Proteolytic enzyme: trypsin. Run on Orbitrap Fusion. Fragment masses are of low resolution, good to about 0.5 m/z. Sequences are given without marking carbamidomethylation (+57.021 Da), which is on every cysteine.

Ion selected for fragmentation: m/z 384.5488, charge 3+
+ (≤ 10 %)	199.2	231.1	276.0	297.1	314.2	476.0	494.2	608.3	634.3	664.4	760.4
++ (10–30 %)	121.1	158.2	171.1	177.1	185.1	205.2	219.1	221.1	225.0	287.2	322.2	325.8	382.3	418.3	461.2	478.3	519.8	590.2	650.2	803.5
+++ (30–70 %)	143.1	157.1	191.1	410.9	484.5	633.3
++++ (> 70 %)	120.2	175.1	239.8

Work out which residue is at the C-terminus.
Arginine, written R.

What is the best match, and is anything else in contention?
LAFGIGDFRR
Estimated confidence: secure
Could also be: n/a

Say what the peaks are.
120.2 (Imm-F), 157.1 (a2 or y1-18), 175.1 (y1), 185.1 (b2), 239.8 (y3^2), 297.1 (y4^2), 314.2 (b3-18 or y2-17), 325.8 (y5^2), 382.3 (y6^2), 410.9 (y7^2), 461.2 (y3-17), 478.3 (y3), 484.5 (y8^2), 519.8 (y9^2), 650.2 (y5), 803.5 (b8-18 or y7-17)

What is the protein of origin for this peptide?
HpcH/HpaI aldolase/citrate lyase family protein, putative (MSMEG_2667, A0QVR7), residues 154 to 163.

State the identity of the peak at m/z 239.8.
m/z 239.8 is assigned as y3^2, that is, the last 3 residues (FRR), charge 2+.

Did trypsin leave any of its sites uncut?
Yes: after R9 (1 in all).

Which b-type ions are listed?
b2.